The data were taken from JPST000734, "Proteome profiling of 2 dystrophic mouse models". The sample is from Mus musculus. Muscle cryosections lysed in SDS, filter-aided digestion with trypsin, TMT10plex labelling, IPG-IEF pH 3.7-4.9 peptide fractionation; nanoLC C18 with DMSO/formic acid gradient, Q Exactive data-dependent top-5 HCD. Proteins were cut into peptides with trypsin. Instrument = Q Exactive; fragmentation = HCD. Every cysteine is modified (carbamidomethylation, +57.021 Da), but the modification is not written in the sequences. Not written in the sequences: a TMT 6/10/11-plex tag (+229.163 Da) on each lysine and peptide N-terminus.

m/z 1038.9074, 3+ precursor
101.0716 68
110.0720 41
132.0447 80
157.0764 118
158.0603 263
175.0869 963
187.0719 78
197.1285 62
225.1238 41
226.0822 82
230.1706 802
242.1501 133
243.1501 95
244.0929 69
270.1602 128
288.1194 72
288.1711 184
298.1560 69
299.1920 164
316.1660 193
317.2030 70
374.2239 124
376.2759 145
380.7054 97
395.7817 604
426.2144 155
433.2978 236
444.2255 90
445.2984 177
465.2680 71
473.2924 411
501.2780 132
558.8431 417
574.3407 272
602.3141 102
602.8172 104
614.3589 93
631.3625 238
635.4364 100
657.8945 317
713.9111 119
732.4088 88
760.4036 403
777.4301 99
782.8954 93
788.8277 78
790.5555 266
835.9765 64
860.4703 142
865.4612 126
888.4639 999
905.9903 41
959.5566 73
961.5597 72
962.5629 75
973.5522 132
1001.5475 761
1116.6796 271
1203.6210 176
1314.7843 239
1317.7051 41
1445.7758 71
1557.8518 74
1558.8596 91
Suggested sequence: SGVTGEQIW[Oxidation]LQINEPTPNDKGK (highly likely)
Modified residues: oxidation on W9; Chemical formula: C129[13C]12H227N32[15N]3O43; Precursor error: +1.2 ppm; Matched intensity: 69%; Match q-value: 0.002; Protein match: Myomesin-1 (Myom1, Q62234); Residues: 1489-1510; Taxon: Mus musculus; Observed mass: 3113.700 Da; Order not fixed by the main ion series: L10-Q11, N13-E14, P15-T16, P17-D19
Assigned peaks:
101.0716 68 immonium Q
110.0720 41 n/a
132.0447 80 n/a
157.0764 118 n/a
158.0603 263 n/a
175.0869 963 n/a
187.0719 78 GE internal
197.1285 62 n/a
225.1238 41 n/a
226.0822 82 NE-H2O internal
230.1706 802 cleaved tag
242.1501 133 QI internal
243.1501 95 n/a
244.0929 69 NE internal
270.1602 128 n/a
288.1194 72 TGE internal
288.1711 184 IW[Oxidation]-CO internal
298.1560 69 n/a
299.1920 164 n/a
316.1660 193 IW[Oxidation] internal
317.2030 70 b1
374.2239 124 b2
376.2759 145 y1
380.7054 97 n/a
395.7817 604 y3++
426.2144 155 n/a
433.2978 236 y2
444.2255 90 QIW[Oxidation] internal
445.2984 177 a3
465.2680 71 n/a
473.2924 411 b3
501.2780 132 n/a
558.8431 417 y6++
574.3407 272 b4
602.3141 102 n/a
602.8172 104 n/a
614.3589 93 n/a
631.3625 238 b5
635.4364 100 n/a
657.8945 317 y8++
713.9111 119 n/a
732.4088 88 a6
760.4036 403 b6
777.4301 99 n/a
782.8954 93 n/a
788.8277 78 n/a
790.5555 266 y3
835.9765 64 y11++
860.4703 142 a7
865.4612 126 n/a
888.4639 999 b7
905.9903 41 n/a
959.5566 73 n/a
961.5597 72 n/a
962.5629 75 n/a
973.5522 132 a8
1001.5475 761 b8
1116.6796 271 y6
1203.6210 176 b9
1314.7843 239 y8
1317.7051 41 n/a
1445.7758 71 n/a
1557.8518 74 b12
1558.8596 91 b12 13C